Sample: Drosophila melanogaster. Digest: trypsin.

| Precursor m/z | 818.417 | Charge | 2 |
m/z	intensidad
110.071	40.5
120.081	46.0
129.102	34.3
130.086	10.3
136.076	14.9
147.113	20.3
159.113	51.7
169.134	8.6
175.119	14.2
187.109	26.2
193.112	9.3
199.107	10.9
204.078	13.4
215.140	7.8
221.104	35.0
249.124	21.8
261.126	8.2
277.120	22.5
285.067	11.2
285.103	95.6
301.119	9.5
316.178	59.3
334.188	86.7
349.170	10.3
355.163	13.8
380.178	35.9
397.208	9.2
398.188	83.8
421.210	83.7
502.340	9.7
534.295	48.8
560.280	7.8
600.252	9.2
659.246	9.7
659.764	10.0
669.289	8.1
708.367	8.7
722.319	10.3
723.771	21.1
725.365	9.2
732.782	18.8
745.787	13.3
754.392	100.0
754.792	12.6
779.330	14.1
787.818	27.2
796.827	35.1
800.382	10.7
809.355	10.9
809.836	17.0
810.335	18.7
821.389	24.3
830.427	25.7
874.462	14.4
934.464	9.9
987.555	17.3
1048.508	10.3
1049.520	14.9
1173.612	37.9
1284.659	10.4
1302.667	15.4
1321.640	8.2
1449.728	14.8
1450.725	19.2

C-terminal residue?
The residue is lysine (K).

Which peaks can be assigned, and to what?
  147.113 y1 +K
  502.340 y4 +NLK
  874.462 y7 +NEE
  987.555 y8 +L
  1173.612 y10 +GE
  1302.667 y11 +E
  1449.728 y12 +F
  725.365 y12^2
  187.109 b2 +SV
  129.102 y1-H2O
  130.086 y1-NH3
  1284.659 y11-H2O
  159.113 a2
  120.081 imm(F)
  1450.725 y12 13C

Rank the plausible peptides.
SVFEGELNEENLKK (almost certain, 99%)